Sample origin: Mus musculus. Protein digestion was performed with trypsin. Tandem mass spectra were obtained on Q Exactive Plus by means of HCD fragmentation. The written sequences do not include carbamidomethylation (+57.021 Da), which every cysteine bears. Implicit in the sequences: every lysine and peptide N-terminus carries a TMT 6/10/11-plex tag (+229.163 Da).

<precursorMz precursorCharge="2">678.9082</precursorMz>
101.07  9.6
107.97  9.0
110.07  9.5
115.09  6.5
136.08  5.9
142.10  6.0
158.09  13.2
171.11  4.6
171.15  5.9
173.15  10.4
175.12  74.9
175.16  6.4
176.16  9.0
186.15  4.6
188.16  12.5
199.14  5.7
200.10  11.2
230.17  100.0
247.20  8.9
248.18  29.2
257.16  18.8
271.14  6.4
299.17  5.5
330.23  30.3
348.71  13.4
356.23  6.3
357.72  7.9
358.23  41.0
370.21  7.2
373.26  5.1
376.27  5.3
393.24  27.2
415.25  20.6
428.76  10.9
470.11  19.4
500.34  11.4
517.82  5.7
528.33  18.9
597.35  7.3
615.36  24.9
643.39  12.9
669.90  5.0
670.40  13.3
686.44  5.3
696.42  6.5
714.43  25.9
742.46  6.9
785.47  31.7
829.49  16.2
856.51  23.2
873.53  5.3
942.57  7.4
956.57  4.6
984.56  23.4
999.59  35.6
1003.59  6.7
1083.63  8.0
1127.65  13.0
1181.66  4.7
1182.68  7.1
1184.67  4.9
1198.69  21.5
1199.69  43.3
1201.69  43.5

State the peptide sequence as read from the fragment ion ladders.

The neutral mass calculated from the precursor m/z 678.9082 and charge 2+ is 1355.802 Da.

The y series goes from the C-terminus, and its starting value is water plus a proton (19.018):
y1 175.12: +156.10 = R
y3 373.26: +198.14 = tentatively V + V
y? 643.39: +270.13 = tentatively N + R, order unknown
y? 742.46: +99.07 = V
y? 829.49: +87.03 = S
y? 942.57: +113.08 = L/I
y? 999.59: +57.02 = G
Gap between the last y ion and the whole peptide (MH+): 357.22 = Q with the terminal +229.16

Series: b; read from: N-terminus; start: a proton (1.007):
b1 358.23: +357.22 = Q with the terminal +229.16
b2 415.25: +57.02 = G
b3 528.33: +113.08 = L/I
b4 615.36: +87.03 = S
b5 714.43: +99.07 = V
b6 785.47: +71.04 = A
b7 856.51: +71.04 = A
b8 984.56: +128.05 = Q
b9 1083.63: +99.07 = V
MH+ - H2O - last b ion: 255.17 = tentatively R + V, order unknown

Joining the ladders at b 1083.63 and y 175.12: 99.07 = V

The matching sequence is QGLSVAAQVVR, which has a calculated mass of 1355.809 Da. The mass differences alone cannot distinguish L from I.

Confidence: 0.99
Peaks accounted for: 175.12 = y1, 373.26 = y3, 643.39 = y6, 742.46 = y7, 829.49 = y8, 942.57 = y9, 999.59 = y10, 358.23 = b1, 415.25 = b2, 528.33 = b3, 615.36 = b4, 714.43 = b5, 785.47 = b6, 856.51 = b7, 984.56 = b8, 1083.63 = b9, 158.09 = y1-NH3, 257.16 = y2-NH3, 356.23 = y3-NH3, 597.35 = b4-H2O, 696.42 = b5-H2O, 330.23 = a1, 500.34 = a3, 686.44 = a5, 956.57 = a8, 669.90 = parent-H2O^2+, 670.40 = parent-NH3^2+, 171.11 = GL internal, 171.15 = VV-CO internal, 199.14 = VV internal, 200.10 = AQ internal, 271.14 = AAQ internal, 299.17 = AQV internal, 370.21 = VAAQ internal, 101.07 = imm Q, 230.17 = intact tag